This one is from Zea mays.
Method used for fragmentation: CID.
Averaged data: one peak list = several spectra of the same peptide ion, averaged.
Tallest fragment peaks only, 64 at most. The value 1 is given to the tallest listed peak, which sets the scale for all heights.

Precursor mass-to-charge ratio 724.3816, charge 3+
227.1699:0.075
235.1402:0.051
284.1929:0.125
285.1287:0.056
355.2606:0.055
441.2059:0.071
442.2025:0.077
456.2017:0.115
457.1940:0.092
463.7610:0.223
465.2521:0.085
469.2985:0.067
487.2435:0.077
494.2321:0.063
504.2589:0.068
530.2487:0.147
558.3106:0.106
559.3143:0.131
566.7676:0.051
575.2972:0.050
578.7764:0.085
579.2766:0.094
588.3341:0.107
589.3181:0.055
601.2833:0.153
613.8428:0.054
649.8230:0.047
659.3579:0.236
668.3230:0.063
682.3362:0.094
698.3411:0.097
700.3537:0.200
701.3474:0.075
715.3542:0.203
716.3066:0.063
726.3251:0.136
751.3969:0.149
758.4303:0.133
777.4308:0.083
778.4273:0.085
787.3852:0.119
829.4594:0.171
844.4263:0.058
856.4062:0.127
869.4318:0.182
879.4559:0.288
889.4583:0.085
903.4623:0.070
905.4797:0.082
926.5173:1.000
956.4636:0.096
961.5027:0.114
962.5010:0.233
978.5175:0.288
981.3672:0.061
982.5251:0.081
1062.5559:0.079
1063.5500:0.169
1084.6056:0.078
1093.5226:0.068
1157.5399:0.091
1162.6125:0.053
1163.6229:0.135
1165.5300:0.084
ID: AASTQAAVSSVNSAPAVTSGGPLK (confidence 0.90)
Theoretical neutral mass: 2170.1230 Da
Matched intensity: 42%
Cleavages seen: 9 of 23
Order taken from the database: A1-A6, S10-A14, S19-K24
Interpreted peaks:
227.1699:0.075 ?
235.1402:0.051 ?
284.1929:0.125 ?
285.1287:0.056 ?
355.2606:0.055 ?
441.2059:0.071 b5-H2O+
442.2025:0.077 ?
456.2017:0.115 ?
457.1940:0.092 ?
463.7610:0.223 y10++
465.2521:0.085 ?
469.2985:0.067 ?
487.2435:0.077 ?
494.2321:0.063 ?
504.2589:0.068 ?
530.2487:0.147 b6+
558.3106:0.106 y6+
559.3143:0.131 ?
566.7676:0.051 ?
575.2972:0.050 ?
578.7764:0.085 ?
579.2766:0.094 ?
588.3341:0.107 ?
589.3181:0.055 ?
601.2833:0.153 b7+
613.8428:0.054 ?
649.8230:0.047 ?
659.3579:0.236 y7+
668.3230:0.063 ?
682.3362:0.094 b8-H2O+
698.3411:0.097 ?
700.3537:0.200 b8+
701.3474:0.075 b8+ isotope
715.3542:0.203 ?
716.3066:0.063 ?
726.3251:0.136 ?
751.3969:0.149 ?
758.4303:0.133 y8+
777.4308:0.083 ?
778.4273:0.085 ?
787.3852:0.119 b9+
829.4594:0.171 y9+
844.4263:0.058 ?
856.4062:0.127 b10-H2O+
869.4318:0.182 ?
879.4559:0.288 ?
889.4583:0.085 ?
903.4623:0.070 ?
905.4797:0.082 ?
926.5173:1.000 y10+
956.4636:0.096 b11-NH3+
961.5027:0.114 ?
962.5010:0.233 y21-H2O++
978.5175:0.288 ?
981.3672:0.061 ?
982.5251:0.081 ?
1062.5559:0.079 ?
1063.5500:0.169 ?
1084.6056:0.078 ?
1093.5226:0.068 ?
1157.5399:0.091 b13-NH3+
1162.6125:0.053 ?
1163.6229:0.135 ?
1165.5300:0.084 ?